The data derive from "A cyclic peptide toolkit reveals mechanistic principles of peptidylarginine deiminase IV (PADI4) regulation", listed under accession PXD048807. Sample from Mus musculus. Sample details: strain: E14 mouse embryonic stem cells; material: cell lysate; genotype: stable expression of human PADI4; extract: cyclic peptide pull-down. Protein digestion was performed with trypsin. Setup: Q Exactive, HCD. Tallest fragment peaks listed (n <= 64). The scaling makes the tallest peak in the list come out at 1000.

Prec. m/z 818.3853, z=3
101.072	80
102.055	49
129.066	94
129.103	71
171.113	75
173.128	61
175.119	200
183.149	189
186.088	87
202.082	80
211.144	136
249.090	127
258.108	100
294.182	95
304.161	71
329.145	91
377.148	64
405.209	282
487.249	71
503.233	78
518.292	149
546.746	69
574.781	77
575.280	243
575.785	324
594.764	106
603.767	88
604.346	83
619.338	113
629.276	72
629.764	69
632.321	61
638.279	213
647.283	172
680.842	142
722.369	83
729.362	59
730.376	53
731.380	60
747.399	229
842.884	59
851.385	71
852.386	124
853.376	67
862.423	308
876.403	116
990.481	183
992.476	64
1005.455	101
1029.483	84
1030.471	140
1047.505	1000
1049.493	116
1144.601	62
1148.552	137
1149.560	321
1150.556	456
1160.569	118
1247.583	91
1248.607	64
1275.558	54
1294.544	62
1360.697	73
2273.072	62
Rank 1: M[+15.9949]TQEKLEESNSIGQDQTLTER
How sure: confident, 99%
Modifications: oxidation on M1; Chemical formula: C98H165N29O42S; Calculated monoisotopic mass: 2452.1388 Da; Error: -1.9 ppm; Matched intensity: 53%; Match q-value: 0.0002; Protein's organism: Mus musculus; Order not shown by the fragments: M1-T2, E4-E7
Peak labels:
1047.505 → y9
862.423 → y7
405.209 → y3
747.399 → y6
638.279 → b11-H2O(2+)
175.119 → y1
990.481 → y8
647.283 → b11(2+)
518.292 → y4
1030.471 → y9-NH3
249.090 → b2
876.403 → b7
619.338 → y5
594.764 → b10-H2O(2+)
1005.455 → b8
258.108 → QE internal
603.767 → b10(2+)
186.088 → GQ internal
101.072 → imm. Q
202.082 → SN internal
503.233 → b8(2+)
171.113 → IG internal
487.249 → TQEK internal
304.161 → y2
546.746 → b9(2+)
377.148 → b3
729.362 → b6-H2O
1275.558 → b11-H2O
730.376 → y6-NH3
102.055 → imm. E